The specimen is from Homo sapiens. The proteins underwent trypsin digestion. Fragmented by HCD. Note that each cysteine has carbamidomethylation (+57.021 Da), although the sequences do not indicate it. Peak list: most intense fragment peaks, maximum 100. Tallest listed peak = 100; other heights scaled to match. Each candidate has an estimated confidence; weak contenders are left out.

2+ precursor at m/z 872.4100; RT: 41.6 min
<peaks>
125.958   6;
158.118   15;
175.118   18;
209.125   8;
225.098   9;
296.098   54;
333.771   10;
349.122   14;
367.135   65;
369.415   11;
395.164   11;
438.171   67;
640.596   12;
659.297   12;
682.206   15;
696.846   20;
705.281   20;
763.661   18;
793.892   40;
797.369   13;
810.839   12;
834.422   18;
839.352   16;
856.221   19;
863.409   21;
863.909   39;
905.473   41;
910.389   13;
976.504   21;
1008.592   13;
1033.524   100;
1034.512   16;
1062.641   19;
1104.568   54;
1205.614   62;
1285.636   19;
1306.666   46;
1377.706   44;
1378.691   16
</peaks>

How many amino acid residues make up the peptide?
Peptide length = 18 residues.

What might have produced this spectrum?
[Carbamyl]-DHAATTAGAASLAGGHHR
Conf.: 99%
Also possible: n/a

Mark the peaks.
1033.524: y11, 438.171: b4, 367.135: b3, 1205.614: y13, 1104.568: y12, 296.098: b2, 1306.666: y14, 1377.706: y15, 905.473: y9, 863.909: precursor-NH3++, 976.504: y10, 863.409: precursor-H2O++, 175.118: y1, 834.422: y8, 839.352: b9, 349.122: b3-H2O, 910.389: b10

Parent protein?
General transcription factor IIE subunit 1 (GTF2E1, P29083), residues 219 to 236.

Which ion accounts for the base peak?
mz=1033.524; ion=y11; description=the last 11 residues (GAASLAGGHHR), charge 1+